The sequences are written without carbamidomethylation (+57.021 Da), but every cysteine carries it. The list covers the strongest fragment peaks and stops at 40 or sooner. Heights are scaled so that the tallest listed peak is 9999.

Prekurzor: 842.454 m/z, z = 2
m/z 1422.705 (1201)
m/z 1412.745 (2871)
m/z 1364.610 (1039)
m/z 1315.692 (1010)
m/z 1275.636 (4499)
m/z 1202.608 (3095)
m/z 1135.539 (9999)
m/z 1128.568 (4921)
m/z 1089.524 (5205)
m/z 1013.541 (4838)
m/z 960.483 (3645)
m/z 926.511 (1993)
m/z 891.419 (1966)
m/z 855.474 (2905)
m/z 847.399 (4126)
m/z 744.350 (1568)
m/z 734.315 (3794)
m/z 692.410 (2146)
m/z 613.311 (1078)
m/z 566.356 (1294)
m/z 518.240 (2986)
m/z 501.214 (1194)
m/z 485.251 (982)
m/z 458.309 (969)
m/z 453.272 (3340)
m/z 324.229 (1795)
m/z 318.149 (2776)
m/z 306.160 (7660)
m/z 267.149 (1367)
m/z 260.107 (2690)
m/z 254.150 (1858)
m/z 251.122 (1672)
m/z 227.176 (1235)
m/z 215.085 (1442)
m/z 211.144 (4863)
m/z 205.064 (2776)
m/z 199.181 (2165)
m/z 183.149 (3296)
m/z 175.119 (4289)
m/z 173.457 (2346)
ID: ASIPLIEIISEPDMR (confidence 99%)
Elemental formula: C74H126N18O24S | Bond coverage: 10 of 14 | Protein match: Aspartyl/glutamyl-tRNA(Asn/Gln) amidotransferase subunit B (gatB, Q8R680) | Position in protein: 148-162 | Species: Fusobacterium nucleatum
Peak identities: 175.119 (y1+) | 254.150 (b3-H2O+) | 306.160 (y2+) | 324.229 (internal IPL) | 453.272 (internal PLIE) | 501.214 (y4-NH3+) | 518.240 (y4+) | 566.356 (internal PLIEI) | 734.315 (y6+) | 847.399 (y7+) | 960.483 (y8+) | 1089.524 (y9+) | 1202.608 (y10+) | 1315.692 (y11+) | 1412.745 (y12+)
Likely interfering peptide: GAMFFDSAYSFGIIR (2+), giving 260.107 (b3+) | 458.309 (y4+) | 692.410 (y6+) | 855.474 (y7+) | 926.511 (y8+) | 1013.541 (y9+) | 1128.568 (y10+) | 1275.636 (y11+) | 1422.705 (y12+)

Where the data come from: Sampled organism(s): Fusobacterium nucleatum subsp. nucleatum ATCC 23726. Experimental condition: strain: ATCC 23726; material: cells; genome: NZ_CP028109.1. Cleavage enzyme: trypsin. Mass spectrometer Orbitrap Fusion, fragmentation HCD.